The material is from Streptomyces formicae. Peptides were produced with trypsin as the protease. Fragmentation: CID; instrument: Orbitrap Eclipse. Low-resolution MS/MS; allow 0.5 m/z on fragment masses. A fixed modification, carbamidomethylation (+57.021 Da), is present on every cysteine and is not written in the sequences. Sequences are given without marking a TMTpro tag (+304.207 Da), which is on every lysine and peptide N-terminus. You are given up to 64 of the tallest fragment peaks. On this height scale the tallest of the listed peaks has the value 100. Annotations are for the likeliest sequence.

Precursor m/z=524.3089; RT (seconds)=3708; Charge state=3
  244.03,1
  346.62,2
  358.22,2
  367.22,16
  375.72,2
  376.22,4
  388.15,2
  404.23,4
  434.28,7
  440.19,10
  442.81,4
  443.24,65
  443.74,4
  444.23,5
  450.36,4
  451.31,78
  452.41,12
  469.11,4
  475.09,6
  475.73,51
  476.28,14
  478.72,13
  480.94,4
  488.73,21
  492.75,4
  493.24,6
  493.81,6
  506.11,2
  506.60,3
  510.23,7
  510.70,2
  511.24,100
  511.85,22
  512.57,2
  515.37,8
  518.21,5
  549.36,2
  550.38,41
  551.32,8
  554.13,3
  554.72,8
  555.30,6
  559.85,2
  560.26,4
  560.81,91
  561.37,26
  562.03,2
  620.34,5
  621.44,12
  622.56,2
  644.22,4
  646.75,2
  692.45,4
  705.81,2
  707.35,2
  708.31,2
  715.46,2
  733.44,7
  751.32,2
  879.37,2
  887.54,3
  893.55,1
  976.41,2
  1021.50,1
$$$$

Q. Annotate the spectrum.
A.
ion	m/z
b4-H2O^2	367.22
b4^2	376.22
y1-NH3	434.28
b5^2	440.19
y1	451.31
y1 13C	452.41
b6^2	475.73
b7^2	511.24
y2	550.38
y2 13C	551.32
b8^2	560.81
y3	621.44
y3 13C	622.56
y4	692.45
b4	751.32
b5	879.37
b7	1021.50

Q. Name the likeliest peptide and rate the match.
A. MTDVQAAVK 98%

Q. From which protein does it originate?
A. Nucleoside ABC transporter, periplasmic nucleoside-binding protein (KY5_5018, A0A291QET9), residues 325 to 333.